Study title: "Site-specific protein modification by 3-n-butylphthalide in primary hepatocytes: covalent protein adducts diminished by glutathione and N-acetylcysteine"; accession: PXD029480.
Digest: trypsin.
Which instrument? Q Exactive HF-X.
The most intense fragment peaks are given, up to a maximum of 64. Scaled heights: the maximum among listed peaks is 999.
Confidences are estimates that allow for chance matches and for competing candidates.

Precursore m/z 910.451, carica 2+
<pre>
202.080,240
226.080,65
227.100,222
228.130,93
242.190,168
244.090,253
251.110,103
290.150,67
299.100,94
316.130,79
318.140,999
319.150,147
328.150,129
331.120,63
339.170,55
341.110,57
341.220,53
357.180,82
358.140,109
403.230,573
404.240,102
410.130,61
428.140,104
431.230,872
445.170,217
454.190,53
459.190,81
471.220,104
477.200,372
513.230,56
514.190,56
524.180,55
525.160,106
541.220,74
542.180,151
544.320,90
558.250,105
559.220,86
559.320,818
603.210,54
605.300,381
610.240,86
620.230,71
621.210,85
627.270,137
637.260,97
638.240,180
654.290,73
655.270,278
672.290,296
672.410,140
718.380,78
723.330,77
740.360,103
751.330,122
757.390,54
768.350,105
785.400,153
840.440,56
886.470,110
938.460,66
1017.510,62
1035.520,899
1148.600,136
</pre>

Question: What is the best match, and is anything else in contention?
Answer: NSNENLLPGYLKPETM
Posterior probability: 0.99

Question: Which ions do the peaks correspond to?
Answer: 1035.520 y9 | 431.230 LPGY internal | 605.300 y5 | 477.200 y4 | 672.290 b6 | 655.270 b6-NH3 | 202.080 b2 | 445.170 b4 | 785.400 b14 2+ | 542.180 b5-NH3 | 1148.600 y10 | 328.150 PET internal | 768.350 b7-NH3 | 428.140 b4-NH3 | 471.220 NENL internal | 251.110 y2 | 299.100 b3-NH3 | 559.220 b5 | 357.180 ENL internal | 459.190 y4-H2O | 316.130 b3 | 718.380 y6 | 654.290 b6-H2O | 938.460 y8 | 1017.510 y9-H2O | 341.220 NLL internal

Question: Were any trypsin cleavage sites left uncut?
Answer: No missed sites.